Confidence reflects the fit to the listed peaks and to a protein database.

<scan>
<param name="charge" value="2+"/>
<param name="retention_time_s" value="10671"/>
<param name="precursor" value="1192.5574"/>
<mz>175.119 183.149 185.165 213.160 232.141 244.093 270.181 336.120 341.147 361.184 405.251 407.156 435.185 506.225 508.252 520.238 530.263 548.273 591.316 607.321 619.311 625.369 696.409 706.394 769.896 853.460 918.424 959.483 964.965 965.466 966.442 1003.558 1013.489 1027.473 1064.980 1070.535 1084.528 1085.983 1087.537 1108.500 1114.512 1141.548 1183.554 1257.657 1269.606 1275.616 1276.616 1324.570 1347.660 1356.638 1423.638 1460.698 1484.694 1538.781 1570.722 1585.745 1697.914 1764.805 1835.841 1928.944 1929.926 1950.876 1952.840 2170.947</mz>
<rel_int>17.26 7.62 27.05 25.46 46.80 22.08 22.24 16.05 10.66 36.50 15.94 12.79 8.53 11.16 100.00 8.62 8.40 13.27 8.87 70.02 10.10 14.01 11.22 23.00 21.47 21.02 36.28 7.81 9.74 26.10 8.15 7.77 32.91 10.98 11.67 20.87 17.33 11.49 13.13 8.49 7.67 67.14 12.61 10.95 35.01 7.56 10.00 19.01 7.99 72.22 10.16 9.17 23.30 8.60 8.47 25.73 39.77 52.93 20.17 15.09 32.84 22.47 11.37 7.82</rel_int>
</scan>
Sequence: ALAPSC(cam)LTFVSEAAM(ox)DNDIQSK
Probability: 0.90
Modified residues: carbamidomethylation on C6 and oxidation on M15
Formula: C100H162N26O37S2
Theoretical neutral mass: 2383.1036 Da
Precursor error: -1.4 ppm
Matched intensity: 7%
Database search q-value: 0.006
Precursor neutral mass: 2383.100 Da
Identified fragments: y10 = 1108.500 | y12 +SE = 1324.570 | y13 +V = 1423.638 | y14 +F = 1570.722 | y19^2 = 1064.980 | b12 = 1276.616 | b13 +A = 1347.660 | prec-H2O^2 = 1183.554

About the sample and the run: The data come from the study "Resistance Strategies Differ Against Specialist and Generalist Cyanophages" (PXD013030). The sample: organism: Synechococcus; treatment: cyanophage infection. Proteolysis was carried out with trypsin. Fragmentation by HCD; spectra measured on Q Exactive.